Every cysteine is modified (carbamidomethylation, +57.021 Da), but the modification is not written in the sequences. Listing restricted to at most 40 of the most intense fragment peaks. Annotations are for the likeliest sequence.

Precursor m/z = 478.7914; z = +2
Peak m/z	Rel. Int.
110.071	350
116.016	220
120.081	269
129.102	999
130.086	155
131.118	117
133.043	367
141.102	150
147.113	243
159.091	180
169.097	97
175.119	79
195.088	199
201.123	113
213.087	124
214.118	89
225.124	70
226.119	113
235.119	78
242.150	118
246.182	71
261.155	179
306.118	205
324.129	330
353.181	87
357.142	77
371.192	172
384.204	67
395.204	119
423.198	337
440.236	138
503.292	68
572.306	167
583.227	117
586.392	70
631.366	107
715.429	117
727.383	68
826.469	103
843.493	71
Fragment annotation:
- 147.11: y1
- 246.18: y2
- 586.39: y5
- 715.43: y6
- 843.49: y7
- 242.15: b2
- 371.19: b3
- 129.10: y1-H2O
- 130.09: y1-NH3
- 826.47: y7-NH3
- 225.12: b2-NH3
- 353.18: b3-H2O
Match: IQEIQVVK (confidence 99%)
Elemental formula: C43H77N11O13
Theoretical neutral mass: 955.5702 Da
Matched intensity: 33%
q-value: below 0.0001
Protein match: Large ribosomal subunit protein bL19m (Mrpl19, Q9D338)
Protein's organism: Mus musculus
Precursor neutral mass: 955.568 Da
Residues whose order the peaks leave open: I4-V6

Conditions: Sample origin: Mus musculus. FASP digestion (TCEP reduction, iodoacetamide alkylation, trypsin/LysC), C18 StageTip desalting; nanoLC on 50 cm C18 column, 150 min gradient, Orbitrap Exploris 480, data-dependent HCD acquisition, label-free quantification. The proteins had been digested by trypsin. Measured on Orbitrap Exploris 480 (HCD).